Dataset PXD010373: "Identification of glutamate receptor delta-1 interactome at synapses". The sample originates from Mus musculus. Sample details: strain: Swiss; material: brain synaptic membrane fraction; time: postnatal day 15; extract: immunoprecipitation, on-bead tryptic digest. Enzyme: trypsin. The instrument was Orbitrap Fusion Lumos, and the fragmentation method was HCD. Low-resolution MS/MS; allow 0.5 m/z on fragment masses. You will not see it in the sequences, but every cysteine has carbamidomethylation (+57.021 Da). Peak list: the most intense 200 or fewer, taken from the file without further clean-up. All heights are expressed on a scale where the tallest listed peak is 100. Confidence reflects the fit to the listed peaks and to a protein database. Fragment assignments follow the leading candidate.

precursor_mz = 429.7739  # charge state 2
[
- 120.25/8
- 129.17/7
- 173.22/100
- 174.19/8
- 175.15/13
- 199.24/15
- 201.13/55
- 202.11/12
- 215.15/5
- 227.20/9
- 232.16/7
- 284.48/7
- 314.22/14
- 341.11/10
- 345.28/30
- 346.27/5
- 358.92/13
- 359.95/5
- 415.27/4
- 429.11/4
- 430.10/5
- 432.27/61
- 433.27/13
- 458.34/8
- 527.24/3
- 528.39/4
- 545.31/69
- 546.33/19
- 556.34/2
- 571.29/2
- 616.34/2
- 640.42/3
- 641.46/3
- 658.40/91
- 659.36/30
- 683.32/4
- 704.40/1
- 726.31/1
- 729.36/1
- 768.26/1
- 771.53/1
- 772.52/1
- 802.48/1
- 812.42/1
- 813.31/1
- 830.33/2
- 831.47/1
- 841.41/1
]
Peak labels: y1 at 175.15 | y3 at 345.28 | y4 at 432.27 | y5 at 545.31 | y6 at 658.40 | b2 at 201.13 | b3 at 314.22 | b6 at 571.29 | y4-NH3 at 415.27 | y5-H2O at 527.24 | y5-NH3 at 528.39 | y6-H2O at 640.42 | y6-NH3 at 641.46 | a2 at 173.22 | y4 M+1 at 433.27 | y5 M+1 at 546.33 | y6 M+1 at 659.36
Candidates, best first:
1. SLLLSGLR	99%
Calculated monoisotopic mass: 857.5335 Da | Mass error: -0.2 ppm | Bonds covered: 6 of 7 | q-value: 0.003 | Protein: Junctophilin-4 (Jph4, Q80WT0) | Species: Mus musculus | Observed mass: 857.533 Da | Stretches of unproven order: S1-L2